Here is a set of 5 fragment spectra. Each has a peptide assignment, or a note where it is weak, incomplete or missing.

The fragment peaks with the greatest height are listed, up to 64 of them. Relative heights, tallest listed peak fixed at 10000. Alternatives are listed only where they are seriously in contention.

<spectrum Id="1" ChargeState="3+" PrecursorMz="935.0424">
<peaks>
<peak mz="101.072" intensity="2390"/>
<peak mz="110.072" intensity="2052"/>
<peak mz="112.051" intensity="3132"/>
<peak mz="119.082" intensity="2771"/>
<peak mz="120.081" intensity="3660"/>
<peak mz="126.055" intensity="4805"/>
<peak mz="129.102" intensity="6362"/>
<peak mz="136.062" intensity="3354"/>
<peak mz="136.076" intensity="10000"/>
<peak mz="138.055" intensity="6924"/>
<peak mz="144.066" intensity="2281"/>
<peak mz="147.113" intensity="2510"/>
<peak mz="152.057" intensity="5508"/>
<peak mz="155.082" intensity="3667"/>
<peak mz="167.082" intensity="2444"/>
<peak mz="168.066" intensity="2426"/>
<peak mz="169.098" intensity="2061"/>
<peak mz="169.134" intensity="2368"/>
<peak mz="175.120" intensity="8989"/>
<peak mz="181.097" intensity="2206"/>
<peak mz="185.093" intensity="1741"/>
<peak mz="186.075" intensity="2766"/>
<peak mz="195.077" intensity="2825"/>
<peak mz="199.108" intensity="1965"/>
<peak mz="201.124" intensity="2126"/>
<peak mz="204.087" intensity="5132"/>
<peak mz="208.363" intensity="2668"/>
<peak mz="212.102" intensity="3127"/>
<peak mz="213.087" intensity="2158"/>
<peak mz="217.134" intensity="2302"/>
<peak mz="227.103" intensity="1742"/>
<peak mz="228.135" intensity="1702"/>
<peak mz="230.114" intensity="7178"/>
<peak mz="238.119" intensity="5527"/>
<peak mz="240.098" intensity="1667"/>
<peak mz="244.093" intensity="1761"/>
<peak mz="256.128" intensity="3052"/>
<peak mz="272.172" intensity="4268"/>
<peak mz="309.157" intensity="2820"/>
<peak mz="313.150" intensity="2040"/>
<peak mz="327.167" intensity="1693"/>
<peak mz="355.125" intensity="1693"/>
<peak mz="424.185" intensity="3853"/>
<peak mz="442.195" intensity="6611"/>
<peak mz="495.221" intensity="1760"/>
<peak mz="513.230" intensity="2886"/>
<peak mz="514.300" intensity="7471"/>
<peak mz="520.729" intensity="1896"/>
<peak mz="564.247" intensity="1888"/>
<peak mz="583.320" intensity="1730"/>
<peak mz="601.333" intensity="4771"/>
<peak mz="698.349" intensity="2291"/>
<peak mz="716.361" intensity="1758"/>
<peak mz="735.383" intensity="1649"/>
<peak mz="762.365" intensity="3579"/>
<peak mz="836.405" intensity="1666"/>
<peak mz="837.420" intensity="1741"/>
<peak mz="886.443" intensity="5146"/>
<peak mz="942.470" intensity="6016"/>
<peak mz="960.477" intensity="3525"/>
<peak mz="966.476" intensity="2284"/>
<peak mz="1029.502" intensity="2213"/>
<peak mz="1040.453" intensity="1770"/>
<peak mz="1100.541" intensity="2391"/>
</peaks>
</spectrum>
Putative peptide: TQTEATSDS(ph)YPGTADASPFDS(ph)PLER
Certainty: unlikely
Lower-ranked matches: TQTEATSDS(ph)YPGTADAS(ph)PFDSPLER (unlikely); TQTEATSDSYPGT(ph)ADASPFDS(ph)PLER (unlikely); TQT(ph)EATSDSYPGTADASPFDS(ph)PLER (unlikely)
The site of the modification is ambiguous.
Measured neutral mass: 2802.105 Da
Peak assignments, taking the likeliest candidate: Imm-Q (101.072) | Imm-F (120.081) | Imm-Y (136.076) | y1 (175.120) | b2-H2O (212.102) | b2-NH3 (213.087) | b2 (230.114) | b3-H2O (313.150) | internal PGTA (327.167) | b4-H2O (442.195) | b5-H2O (513.230) | y4 (514.300) | y8^2 (520.729) | y9^2 (564.247) | y5-H3PO4 (583.320) | y6-H3PO4 (698.349) | y8-H3PO4 (942.470) | y9-H3PO4 (1029.502) | y8 (1040.453) | y10-H3PO4 (1100.541)

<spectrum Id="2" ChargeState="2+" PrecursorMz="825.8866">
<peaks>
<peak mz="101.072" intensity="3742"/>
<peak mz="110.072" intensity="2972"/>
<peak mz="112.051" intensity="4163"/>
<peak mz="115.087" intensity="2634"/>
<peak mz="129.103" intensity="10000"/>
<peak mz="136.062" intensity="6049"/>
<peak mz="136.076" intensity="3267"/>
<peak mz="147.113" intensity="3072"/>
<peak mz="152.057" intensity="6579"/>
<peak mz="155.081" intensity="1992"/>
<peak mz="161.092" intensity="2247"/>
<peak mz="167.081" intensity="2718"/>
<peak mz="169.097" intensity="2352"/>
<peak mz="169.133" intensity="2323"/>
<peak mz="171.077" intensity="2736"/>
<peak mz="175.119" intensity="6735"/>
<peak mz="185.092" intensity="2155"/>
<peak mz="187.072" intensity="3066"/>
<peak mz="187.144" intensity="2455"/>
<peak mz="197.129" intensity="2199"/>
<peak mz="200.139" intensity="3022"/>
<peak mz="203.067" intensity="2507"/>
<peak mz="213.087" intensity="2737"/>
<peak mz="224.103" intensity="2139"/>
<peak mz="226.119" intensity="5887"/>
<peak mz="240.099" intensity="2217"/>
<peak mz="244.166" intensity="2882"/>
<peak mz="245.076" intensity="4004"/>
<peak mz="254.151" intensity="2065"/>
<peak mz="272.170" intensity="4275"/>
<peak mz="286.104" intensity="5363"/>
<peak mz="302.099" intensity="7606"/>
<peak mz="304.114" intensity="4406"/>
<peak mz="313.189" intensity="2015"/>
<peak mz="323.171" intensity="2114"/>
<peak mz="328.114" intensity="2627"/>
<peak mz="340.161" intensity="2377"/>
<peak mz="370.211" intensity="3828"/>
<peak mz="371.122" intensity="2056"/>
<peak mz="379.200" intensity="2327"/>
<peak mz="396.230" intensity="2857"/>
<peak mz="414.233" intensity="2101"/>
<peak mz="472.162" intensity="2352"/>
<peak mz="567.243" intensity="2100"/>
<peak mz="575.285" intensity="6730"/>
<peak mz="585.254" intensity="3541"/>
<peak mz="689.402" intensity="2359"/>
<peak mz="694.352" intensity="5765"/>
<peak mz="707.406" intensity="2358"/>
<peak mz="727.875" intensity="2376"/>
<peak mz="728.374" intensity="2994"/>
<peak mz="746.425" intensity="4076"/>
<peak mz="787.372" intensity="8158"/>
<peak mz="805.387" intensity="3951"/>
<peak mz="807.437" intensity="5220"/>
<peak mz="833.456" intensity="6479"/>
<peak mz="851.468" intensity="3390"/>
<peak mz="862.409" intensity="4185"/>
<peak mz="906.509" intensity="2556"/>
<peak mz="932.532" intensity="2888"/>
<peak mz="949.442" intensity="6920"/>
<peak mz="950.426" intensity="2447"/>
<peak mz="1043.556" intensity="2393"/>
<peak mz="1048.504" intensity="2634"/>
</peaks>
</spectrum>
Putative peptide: TSDEGLVSGPPVTS(ph)PK
Certainty: probable
Source protein: Ubiquitin carboxyl-terminal hydrolase (NCU04014, Q1K614) | Species: Neurospora crassa | Measured neutral mass: 1649.759 Da
Peak assignments: y1-H2O (129.103) | y1 (147.113) | a2 (161.092) | b2-H2O (171.077) | y2 (244.166) | b3-H2O (286.104) | internal DEG (302.099) | b3 (304.114) | y3-H3PO4 (313.189) | y4-H3PO4 (414.233) | b6-H2O (585.254) | y7-H3PO4 (707.406) | y7-H2O (787.372) | y7 (805.387) | y9-H3PO4 (851.468) | y8 (862.409) | y9 (949.442) | y10 (1048.504)

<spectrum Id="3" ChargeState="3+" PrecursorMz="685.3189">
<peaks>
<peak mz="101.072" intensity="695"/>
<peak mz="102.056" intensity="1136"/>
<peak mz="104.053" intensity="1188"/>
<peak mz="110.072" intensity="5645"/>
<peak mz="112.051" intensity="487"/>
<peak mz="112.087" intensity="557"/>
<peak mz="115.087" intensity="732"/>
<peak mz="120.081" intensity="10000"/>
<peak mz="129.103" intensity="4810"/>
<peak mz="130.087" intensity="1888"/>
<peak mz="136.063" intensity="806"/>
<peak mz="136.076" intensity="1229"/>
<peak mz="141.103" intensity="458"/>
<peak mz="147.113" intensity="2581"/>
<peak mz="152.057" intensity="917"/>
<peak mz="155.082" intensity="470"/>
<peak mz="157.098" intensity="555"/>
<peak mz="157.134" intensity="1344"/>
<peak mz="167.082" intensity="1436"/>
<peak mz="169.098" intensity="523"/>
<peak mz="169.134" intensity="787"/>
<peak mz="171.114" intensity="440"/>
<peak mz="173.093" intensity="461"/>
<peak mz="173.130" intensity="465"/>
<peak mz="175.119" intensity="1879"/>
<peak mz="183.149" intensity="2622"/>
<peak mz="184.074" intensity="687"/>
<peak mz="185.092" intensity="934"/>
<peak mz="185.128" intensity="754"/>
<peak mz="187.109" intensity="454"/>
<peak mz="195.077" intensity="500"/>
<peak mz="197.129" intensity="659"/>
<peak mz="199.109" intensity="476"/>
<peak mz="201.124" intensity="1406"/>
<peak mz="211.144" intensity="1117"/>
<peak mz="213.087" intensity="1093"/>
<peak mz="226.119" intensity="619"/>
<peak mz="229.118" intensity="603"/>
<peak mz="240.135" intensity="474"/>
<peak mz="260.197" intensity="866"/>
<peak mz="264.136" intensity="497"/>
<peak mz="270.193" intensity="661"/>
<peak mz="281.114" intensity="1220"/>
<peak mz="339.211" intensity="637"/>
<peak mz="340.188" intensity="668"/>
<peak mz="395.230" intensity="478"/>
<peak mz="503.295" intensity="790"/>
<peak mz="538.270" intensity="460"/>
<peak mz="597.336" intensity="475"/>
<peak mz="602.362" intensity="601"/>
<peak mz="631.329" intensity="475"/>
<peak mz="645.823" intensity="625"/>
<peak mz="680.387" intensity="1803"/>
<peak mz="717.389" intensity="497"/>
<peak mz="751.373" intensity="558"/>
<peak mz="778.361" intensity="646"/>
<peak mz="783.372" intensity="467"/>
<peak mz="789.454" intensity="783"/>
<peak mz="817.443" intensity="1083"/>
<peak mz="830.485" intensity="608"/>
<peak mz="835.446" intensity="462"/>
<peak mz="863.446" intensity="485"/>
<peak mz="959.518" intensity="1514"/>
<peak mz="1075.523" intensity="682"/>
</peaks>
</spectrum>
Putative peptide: RLS(ph)QVNHPDFNM(ox)AGMLK
Certainty: likely
Lower-ranked matches: RLS(ph)QVNHPDFNMAGM(ox)LK (unlikely)
The site of the modification is ambiguous.
Source protein: Polarized growth protein Boi2 (NCU06648, Q7S7I3) | Species: Neurospora crassa | Measured neutral mass: 2052.935 Da
Peak assignments, taking the likeliest candidate: Imm-Q (101.072) | Imm-M (104.053) | Imm-H (110.072) | Imm-R-NH3 (112.087) | Imm-F (120.081) | y1-H2O (129.103) | y1-NH3 (130.087) | y1 (147.113) | y2 (260.197) | b2 (270.193) | b3-H3PO4 (339.211) | b11-H3PO4^2 (645.823) | b6-H3PO4 (680.387) | b6 (778.361) | b14-H3PO4^2 (783.372) | b7-H3PO4 (817.443) | y8-CH4SO (863.446) | y10-CH4SO (1075.523)

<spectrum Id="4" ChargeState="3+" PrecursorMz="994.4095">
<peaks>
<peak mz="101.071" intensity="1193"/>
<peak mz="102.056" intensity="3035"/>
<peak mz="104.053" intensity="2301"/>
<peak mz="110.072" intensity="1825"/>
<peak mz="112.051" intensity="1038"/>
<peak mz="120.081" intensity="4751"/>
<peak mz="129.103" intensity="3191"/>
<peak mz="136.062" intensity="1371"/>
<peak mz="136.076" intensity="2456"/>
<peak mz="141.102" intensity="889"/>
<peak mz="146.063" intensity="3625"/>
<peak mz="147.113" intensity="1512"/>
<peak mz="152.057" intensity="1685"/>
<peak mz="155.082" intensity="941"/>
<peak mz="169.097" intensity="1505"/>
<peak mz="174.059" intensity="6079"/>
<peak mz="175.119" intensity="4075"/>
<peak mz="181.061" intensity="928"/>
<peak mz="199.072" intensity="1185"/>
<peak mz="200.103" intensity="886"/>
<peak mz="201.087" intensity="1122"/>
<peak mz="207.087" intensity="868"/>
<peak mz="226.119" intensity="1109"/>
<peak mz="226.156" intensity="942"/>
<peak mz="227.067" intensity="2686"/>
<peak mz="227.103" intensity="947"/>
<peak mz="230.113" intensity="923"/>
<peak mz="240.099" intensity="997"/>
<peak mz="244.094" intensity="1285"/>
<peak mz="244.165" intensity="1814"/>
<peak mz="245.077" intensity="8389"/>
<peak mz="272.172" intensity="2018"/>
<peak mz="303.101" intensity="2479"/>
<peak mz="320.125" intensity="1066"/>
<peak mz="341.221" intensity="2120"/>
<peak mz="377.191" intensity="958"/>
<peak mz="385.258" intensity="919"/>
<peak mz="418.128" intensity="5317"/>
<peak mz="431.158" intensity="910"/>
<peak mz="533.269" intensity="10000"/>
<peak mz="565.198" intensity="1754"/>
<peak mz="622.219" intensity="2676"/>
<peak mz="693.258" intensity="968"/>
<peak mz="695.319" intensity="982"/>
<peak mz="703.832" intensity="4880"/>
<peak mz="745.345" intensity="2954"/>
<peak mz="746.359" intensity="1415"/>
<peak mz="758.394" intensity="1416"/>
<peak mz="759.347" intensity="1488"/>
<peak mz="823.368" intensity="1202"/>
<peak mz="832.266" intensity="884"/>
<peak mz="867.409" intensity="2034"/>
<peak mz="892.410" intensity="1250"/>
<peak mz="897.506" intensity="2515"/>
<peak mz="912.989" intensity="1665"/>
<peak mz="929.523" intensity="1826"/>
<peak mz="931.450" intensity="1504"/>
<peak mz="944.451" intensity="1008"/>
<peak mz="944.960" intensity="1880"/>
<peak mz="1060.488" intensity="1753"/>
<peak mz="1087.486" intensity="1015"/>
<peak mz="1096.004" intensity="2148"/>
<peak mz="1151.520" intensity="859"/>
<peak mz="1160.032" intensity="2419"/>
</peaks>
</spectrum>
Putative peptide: (ac)-MEDFGAAEEQAQQPNNAHDETRQS(ph)R
Certainty: likely
Lower-ranked matches: (ac)-MEDFGAAEEQAQQPNNAHDET(ph)RQSR (unlikely)
The site of the modification is ambiguous.
Source protein: Zn(2)-C6 fungal-type domain-containing protein (NCU04359, V5IQB6) | Species: Neurospora crassa | Measured neutral mass: 2980.207 Da
Peak assignments, taking the likeliest candidate: Imm-Q (101.071) | Imm-E (102.056) | Imm-M (104.053) | Imm-H (110.072) | Imm-F (120.081) | a1 (146.063) | b1 (174.059) | y1 (175.119) | internal GAA (200.103) | b2 (303.101) | internal DFG (320.125) | b3 (418.128) | b4 (565.198) | b5 (622.219) | b6 (693.258) | y12-H3PO4^2 (703.832) | y6-H3PO4 (758.394) | y15-H3PO4^2 (867.409) | y18-H3PO4^2 (1060.488) | y19-H3PO4^2 (1096.004) | y21-H3PO4^2 (1160.032)

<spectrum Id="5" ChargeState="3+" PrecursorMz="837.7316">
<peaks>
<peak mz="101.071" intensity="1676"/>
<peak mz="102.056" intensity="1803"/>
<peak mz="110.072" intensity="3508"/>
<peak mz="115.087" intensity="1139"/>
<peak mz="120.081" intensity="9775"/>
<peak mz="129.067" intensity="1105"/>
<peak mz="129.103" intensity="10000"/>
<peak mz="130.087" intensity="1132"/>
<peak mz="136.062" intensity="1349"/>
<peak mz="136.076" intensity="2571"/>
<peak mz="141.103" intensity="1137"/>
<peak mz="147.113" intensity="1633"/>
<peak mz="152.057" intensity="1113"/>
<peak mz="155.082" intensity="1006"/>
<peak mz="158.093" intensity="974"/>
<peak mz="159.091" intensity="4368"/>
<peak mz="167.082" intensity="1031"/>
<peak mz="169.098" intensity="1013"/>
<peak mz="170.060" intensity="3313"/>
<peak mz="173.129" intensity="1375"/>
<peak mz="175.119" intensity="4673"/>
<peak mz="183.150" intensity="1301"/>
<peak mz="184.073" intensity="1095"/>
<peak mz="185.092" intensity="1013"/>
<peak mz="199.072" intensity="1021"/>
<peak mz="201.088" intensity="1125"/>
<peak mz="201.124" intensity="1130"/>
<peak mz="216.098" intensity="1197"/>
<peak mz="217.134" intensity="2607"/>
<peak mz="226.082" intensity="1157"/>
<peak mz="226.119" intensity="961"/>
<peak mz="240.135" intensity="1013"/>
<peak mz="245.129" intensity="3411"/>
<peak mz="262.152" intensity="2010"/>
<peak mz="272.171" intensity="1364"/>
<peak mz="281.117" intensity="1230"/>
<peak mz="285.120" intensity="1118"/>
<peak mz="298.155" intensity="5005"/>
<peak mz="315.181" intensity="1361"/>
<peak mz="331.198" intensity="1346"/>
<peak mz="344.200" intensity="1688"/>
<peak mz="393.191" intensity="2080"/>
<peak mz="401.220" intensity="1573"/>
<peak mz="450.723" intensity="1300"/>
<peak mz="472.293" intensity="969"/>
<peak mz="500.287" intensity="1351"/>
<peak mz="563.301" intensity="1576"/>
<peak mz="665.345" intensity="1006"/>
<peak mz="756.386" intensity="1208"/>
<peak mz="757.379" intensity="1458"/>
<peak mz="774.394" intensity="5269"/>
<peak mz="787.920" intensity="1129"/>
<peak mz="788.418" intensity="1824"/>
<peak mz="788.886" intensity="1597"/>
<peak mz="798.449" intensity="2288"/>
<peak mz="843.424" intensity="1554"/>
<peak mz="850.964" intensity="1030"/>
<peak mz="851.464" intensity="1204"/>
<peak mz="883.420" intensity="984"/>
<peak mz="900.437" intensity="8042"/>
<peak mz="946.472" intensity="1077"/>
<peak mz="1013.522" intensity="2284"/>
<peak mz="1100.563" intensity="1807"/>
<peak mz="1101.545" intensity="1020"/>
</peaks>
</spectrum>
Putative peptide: WKPFVGVGAENQSIGS(ph)PNGLMSR
Certainty: probable
Source protein: CreD protein (NCU03887, Q7RZE0) | Species: Neurospora crassa | Measured neutral mass: 2510.173 Da
Peak assignments: Imm-Q (101.071) | Imm-E (102.056) | Imm-F (120.081) | internal GA (129.067) | b2^2 (158.093) | Imm-W (159.091) | internal SI-CO (173.129) | y1 (175.119) | internal AE (201.088) | internal SI (201.124) | internal QS (216.098) | y2-NH3 (245.129) | y2 (262.152) | b2-NH3 (298.155) | b2 (315.181) | y3 (393.191) | internal PFVG (401.220) | y9-H3PO4^2 (450.723) | internal KPFV (472.293) | internal PFVGV (500.287) | y5 (563.301) | y7-H2O (756.386) | b14^2 (757.379) | y7 (774.394) | y8-H3PO4 (843.424) | y9-H3PO4 (900.437) | y10-H3PO4 (1013.522) | y11-H3PO4 (1100.563)

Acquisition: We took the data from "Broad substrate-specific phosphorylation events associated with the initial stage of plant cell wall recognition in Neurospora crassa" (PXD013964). The sample comes from Neurospora crassa. Protein digestion was performed with trypsin. Mass spectrometer: Q Exactive.